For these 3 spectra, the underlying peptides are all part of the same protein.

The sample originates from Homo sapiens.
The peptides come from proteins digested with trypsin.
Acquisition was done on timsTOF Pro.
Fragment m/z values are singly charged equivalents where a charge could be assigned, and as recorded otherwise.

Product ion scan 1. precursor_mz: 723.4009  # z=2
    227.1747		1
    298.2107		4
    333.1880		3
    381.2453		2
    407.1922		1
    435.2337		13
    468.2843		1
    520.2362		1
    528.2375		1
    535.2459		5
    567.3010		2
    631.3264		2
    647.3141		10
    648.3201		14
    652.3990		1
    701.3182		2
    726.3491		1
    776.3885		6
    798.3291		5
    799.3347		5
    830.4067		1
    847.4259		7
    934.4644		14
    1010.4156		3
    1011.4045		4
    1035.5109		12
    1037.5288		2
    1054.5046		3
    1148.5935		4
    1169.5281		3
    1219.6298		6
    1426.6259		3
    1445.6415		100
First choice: ILALTSAQISDTGR
Estimated confidence: firm, 99%
Identified fragments: 934.4644 [y9] | 648.3201 [y6] | 1035.5109 [y10] | 847.4259 [y8] | 776.3885 [y7] | 1219.6298 [y12] | 535.2459 [y5] | 298.2107 [b3] | 1148.5935 [y11] | 333.1880 [y3] | 652.3990 [b7-H2O] | 227.1747 [b2] | 830.4067 [y8-NH3]

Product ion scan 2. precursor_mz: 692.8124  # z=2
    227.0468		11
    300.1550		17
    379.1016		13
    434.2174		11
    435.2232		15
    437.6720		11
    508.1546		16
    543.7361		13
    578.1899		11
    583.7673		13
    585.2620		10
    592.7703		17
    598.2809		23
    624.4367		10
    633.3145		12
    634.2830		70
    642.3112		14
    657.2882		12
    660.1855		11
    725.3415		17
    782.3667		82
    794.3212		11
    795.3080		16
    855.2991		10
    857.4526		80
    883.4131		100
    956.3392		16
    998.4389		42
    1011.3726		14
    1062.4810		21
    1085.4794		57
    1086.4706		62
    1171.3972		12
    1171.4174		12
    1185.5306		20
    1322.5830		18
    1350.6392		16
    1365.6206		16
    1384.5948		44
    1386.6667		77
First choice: AEVSDTGQYVC[+57.0215]R
Estimated confidence: firm, 99%
Identified fragments: 883.4131 [y7] | 782.3667 [y6] | 1085.4794 [y9] | 998.4389 [y8] | 300.1550 [b3] | 592.7703 [y10^2] | 725.3415 [y5] | 583.7673 [y10-H2O^2] | 657.2882 [y11^2] | 434.2174 [y3] | 585.2620 [b6-H2O]

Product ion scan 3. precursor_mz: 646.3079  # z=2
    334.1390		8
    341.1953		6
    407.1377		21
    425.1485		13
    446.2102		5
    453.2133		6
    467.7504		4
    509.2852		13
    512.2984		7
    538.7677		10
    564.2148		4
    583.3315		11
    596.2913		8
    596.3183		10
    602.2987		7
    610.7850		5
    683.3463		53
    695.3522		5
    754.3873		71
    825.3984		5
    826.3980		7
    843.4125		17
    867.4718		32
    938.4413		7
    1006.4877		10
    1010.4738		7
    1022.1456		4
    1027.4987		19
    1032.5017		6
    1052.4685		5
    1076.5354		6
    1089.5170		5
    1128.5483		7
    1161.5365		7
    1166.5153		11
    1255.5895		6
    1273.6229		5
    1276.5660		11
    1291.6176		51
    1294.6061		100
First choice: YTC[+57.0215]LASSPAGHK
Estimated confidence: firm, 99%
Identified fragments: 754.3873 [y8] | 683.3463 [y7] | 1291.6176 [precursor] | 867.4718 [y9] | 407.1377 [b3-H2O] | 1027.4987 [y10] | 509.2852 [y5] | 425.1485 [b3] | 596.3183 [y6] | 1128.5483 [y11] | 1010.4738 [y10-NH3] | 341.1953 [y3] | 446.2102 [int. TC[+57.0215]LA]

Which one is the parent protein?
Hemicentin-1 (HMCN1, Q96RW7).